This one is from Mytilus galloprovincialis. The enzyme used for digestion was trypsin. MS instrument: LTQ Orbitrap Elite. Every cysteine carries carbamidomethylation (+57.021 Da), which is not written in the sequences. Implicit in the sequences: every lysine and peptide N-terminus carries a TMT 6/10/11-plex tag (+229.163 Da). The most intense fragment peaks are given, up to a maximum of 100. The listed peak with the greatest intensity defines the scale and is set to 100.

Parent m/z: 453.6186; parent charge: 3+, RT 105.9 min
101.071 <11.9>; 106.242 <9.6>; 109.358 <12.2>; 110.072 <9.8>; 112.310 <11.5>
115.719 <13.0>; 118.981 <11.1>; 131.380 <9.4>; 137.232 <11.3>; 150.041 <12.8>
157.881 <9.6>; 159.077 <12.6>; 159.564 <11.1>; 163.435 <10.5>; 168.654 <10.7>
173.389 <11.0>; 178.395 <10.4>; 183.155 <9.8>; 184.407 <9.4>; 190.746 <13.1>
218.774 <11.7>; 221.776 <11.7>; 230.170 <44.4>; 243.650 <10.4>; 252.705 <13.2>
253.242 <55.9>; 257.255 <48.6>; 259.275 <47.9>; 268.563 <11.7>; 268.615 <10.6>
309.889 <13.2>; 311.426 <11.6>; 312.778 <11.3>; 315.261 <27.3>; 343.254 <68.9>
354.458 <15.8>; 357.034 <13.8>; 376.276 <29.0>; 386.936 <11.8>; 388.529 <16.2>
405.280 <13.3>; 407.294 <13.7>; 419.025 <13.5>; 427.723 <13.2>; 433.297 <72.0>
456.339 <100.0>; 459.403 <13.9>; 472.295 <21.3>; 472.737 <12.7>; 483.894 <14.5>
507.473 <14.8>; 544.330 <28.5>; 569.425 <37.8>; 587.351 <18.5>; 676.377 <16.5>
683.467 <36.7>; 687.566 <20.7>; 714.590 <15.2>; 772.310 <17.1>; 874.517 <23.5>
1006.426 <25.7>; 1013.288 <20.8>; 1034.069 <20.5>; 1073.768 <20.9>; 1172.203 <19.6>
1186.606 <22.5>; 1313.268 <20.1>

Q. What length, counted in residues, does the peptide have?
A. It has 8 residues.

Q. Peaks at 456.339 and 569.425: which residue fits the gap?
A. The gap amounts to 113.086; the matching residue is leucine or isoleucine (L/I) at residue mass 113.084.

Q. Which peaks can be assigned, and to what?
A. 376.276 y1 +K; 433.297 y2 +G; 676.377 y4 +DQ; 343.254 b1 +L; 456.339 b2 +I; 569.425 b3 +I; 683.467 b4 +N; 544.330 y3-NH3; 315.261 a1; 101.071 immonium Q; 230.170 intact tag

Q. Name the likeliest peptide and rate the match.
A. LIINDQGK (high)

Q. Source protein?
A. T-complex protein 1 subunit eta (MGAL_10B032682, A0A8B6BET1), residues 54 to 61.

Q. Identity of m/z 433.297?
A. The peak at m/z 433.297 is assigned to y2, which represents the last 2 residues (GK), charge 1+.